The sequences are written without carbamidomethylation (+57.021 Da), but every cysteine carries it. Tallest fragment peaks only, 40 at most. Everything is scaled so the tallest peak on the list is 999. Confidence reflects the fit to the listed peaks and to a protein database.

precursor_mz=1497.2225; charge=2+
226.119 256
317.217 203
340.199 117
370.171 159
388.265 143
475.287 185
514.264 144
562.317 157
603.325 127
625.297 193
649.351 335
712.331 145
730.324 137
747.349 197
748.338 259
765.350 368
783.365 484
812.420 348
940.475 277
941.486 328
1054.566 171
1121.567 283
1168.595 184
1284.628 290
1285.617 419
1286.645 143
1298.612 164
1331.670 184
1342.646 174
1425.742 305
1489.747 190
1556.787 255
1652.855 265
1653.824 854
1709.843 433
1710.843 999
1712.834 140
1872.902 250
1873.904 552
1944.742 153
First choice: GPTSGPQSAPQIYGPPQYNIQYSSSAAVK
Chance of being right: 90%
Modifications: none
Formula: C133H201N35O44
Explained intensity: 48%
Bonds covered: 12 of 28
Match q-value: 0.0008
Precursor neutral mass: 2992.430 Da
Order not shown by the fragments: G1-Q7, P10-I12, P15-I20, S25-A26, A27-K29
Annotated peaks:
- 317.22: y3
- 370.17: int. SGPQ
- 475.29: y5
- 562.32: y6
- 625.30: b7
- 649.35: y7
- 712.33: b8
- 765.35: b9-H2O
- 783.37: b9
- 812.42: y8
- 940.48: y9
- 941.49: y9 M+1
- 1121.57: b12
- 1284.63: b13
- 1652.86: y15
- 1709.84: y16
- 1872.90: y17
- 1873.90: y17 M+1

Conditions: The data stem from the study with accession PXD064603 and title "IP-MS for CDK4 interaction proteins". The sample originates from Homo sapiens. Peptides were generated by digestion with trypsin. Note that the data were acquired on Orbitrap Fusion Lumos with HCD fragmentation.